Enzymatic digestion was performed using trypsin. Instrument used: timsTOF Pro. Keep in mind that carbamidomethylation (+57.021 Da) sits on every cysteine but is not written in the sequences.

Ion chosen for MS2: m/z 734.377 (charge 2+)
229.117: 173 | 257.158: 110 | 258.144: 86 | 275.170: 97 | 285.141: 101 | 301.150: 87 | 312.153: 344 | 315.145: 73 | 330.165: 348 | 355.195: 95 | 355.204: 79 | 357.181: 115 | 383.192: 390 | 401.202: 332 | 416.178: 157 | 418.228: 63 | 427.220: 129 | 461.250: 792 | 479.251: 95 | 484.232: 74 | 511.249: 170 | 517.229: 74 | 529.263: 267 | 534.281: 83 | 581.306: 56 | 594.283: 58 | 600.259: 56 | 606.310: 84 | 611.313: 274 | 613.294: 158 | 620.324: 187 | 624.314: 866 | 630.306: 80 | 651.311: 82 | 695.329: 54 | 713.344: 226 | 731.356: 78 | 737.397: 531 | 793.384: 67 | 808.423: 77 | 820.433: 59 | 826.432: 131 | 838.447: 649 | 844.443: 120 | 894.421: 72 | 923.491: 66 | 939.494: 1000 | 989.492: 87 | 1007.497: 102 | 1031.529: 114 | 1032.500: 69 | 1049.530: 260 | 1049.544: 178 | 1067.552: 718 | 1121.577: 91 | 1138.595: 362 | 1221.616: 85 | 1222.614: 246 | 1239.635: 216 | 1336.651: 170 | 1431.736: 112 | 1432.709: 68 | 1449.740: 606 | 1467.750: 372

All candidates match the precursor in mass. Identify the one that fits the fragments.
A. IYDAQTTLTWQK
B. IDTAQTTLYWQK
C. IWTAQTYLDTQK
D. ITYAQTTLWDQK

IDTAQTTLYWQK, option B. A count of matched b and y ions gives 4 for A, 19 for B, 3 for C and 1 for D.

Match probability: 99%
Fragment ions:
229.117: b2
258.144: y2-NH3
275.170: y2
301.150: int. TAQ
312.153: b3-H2O
315.145: int. WQ
330.165: b3
383.192: b4-H2O
401.202: b4
416.178: int. DTAQ
461.250: y3
479.251: int. TTLY
511.249: b5-H2O
529.263: b5
534.281: y8^2
611.313: y10-H2O^2
620.324: y10^2
624.314: y4
630.306: b6
713.344: b7-H2O
731.356: b7
737.397: y5
820.433: y6-H2O
826.432: b8-H2O
838.447: y6
844.443: b8
939.494: y7
989.492: b9-H2O
1007.497: b9
1049.544: y8-H2O
1067.552: y8
1121.577: y9-NH3
1138.595: y9
1221.616: y10-H2O
1222.614: y10-NH3
1239.635: y10
1336.651: y11-H2O
1467.750: prec